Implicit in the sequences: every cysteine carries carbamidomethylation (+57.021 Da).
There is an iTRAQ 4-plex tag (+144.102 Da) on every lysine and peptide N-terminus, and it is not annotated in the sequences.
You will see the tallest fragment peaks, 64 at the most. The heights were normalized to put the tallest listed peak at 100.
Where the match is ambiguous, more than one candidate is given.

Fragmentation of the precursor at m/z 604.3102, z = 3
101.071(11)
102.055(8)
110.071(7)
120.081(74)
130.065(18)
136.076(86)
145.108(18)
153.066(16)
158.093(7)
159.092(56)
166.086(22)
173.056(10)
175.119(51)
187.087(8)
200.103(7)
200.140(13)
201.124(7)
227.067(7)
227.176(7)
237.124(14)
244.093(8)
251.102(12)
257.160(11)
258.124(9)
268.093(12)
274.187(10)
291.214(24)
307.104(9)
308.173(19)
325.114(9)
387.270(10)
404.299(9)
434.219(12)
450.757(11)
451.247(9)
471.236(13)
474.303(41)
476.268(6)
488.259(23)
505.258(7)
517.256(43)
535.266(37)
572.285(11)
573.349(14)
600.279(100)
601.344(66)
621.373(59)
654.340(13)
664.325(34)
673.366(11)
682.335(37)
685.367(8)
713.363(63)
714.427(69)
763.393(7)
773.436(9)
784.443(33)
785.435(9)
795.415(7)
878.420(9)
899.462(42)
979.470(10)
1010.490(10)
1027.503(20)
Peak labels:
- 175.119: y1
- 274.187: y2
- 387.270: y3
- 474.303: y4
- 621.373: y5
- 784.443: y6
- 899.462: y7
- 308.173: b1
- 471.236: b2
- 600.279: b3
- 713.363: b4
- 158.093: y1-NH3
- 257.160: y2-NH3
- 1010.490: y8-NH3
- 505.258: y8-H2O²⁺
- 572.285: a3
- 685.367: a4
- 200.103: internal-AQ
- 201.124: internal-SL
- 244.093: internal-QD
- 101.071: imm Q
- 102.055: imm E
- 120.081: imm F
- 136.076: imm Y
- 145.108: cleaved tag
Proposed peptide: YYELAQDYFSLVR
Match confidence: 99%
Modified residues: only the fixed ones; Molecular formula: C83[13C]3H123N18[15N]O24; Theoretical neutral mass: 1809.9059 Da; Share of listed intensity explained: 50%; Bond coverage: 11 of 12; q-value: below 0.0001; Observed mass: 1809.909 Da

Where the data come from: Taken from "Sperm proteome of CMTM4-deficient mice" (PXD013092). Material from Mus musculus was analysed. Sample conditions: material: sperm; itraq mix: Cmtm4 knockout and wild type. The enzyme used for digestion was trypsin. Instrument used: Q Exactive.